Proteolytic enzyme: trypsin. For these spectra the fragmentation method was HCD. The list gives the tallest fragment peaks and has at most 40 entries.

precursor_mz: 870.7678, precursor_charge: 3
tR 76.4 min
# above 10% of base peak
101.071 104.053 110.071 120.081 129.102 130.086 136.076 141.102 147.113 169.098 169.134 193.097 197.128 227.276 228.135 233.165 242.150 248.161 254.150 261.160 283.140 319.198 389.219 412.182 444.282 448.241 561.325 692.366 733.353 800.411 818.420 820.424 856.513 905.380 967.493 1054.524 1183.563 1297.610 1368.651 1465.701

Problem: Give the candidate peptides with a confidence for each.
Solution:
* FLQVSWGPVMPANESFQMIEATK	secure, 99%

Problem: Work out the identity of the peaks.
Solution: 101.071 (imm Q); 104.053 (imm M); 120.081 (imm F); 129.102 (y_1-H2O); 130.086 (y_1-NH3); 141.102 (int PA-CO); 147.113 (y_1); 169.098 (int PA); 169.134 (int PV-CO); 197.128 (int PV); 228.135 (int QV); 233.165 (a_2); 242.150 (int LQ); 248.161 (y_2); 254.150 (int GPV); 261.160 (b_2); 283.140 (int PAN); 319.198 (y_3); 389.219 (b_3); 412.182 (int PANE); 448.241 (y_4); 561.325 (y_5); 692.366 (y_6); 733.353 (y_13^2); 800.411 (b_7-H2O); 818.420 (b_7); 820.424 (y_7); 967.493 (y_8); 1054.524 (y_9); 1183.563 (y_10); 1297.610 (y_11); 1368.651 (y_12); 1465.701 (y_13)

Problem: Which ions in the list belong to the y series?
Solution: y1, y2, y3, y4, y5, y6, y7, y8, y9, y10, y11, y12 and y13.

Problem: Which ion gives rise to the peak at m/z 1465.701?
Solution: m/z 1465.701: y_13, the last 13 residues (PANESFQMIEATK), charge 1+.

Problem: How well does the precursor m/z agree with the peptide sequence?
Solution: The theoretical m/z is 870.7625, which gives an error of +6.0 ppm.